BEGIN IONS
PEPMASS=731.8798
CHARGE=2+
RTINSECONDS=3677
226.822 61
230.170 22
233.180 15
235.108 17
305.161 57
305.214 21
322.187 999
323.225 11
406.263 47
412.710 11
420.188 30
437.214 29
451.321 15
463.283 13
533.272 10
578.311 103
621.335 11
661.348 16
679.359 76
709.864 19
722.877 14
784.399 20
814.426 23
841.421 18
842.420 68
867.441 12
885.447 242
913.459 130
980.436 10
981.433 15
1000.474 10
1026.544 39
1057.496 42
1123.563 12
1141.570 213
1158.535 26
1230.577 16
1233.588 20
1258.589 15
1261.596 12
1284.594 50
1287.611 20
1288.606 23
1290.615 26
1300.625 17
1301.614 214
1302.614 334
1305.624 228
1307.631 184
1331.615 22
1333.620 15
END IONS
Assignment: [TMTpro]-TGDTYAIDFR
Probability: 0.99
Mods: a TMTpro tag on the N-terminus | Elemental formula: C59[13C]7H100N14[15N]2O21 | Error: +1.8 ppm | Intensity explained: 61% | Cleavages seen: 8 of 9 | Protein's organism: Bdellovibrio bacteriovorus | Observed mass: 1461.745 Da | Order not shown by the fragments: F9-R10
Peak identities: internal-YA at 235.108 | y2-NH3 at 305.161 | whole tag at 305.214 | y2 at 322.187 | b1 at 406.263 | y3-NH3 at 420.188 | y3 at 437.214 | b2 at 463.283 | y4-NH3 at 533.272 | b3 at 578.311 | y5 at 621.335 | b4-H2O at 661.348 | b4 at 679.359 | precursor-H2O++ at 722.877 | y6 at 784.399 | a5 at 814.426 | b5 at 842.420 | y7-H2O at 867.441 | y7 at 885.447 | b6 at 913.459 | y8 at 1000.474 | b7 at 1026.544 | y9 at 1057.496 | b8-H2O at 1123.563 | b8 at 1141.570

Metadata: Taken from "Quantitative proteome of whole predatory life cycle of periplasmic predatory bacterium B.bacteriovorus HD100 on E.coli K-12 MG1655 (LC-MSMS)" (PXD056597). The sample originates from Bdellovibrio bacteriovorus HD100. Sample conditions: strain: HD100 and K-12 MG1655; material: cell pellet; genotype: wild type; medium: Ca/HEPES buffer. Proteins were cut into peptides with trypsin. Acquired on Orbitrap Fusion Lumos.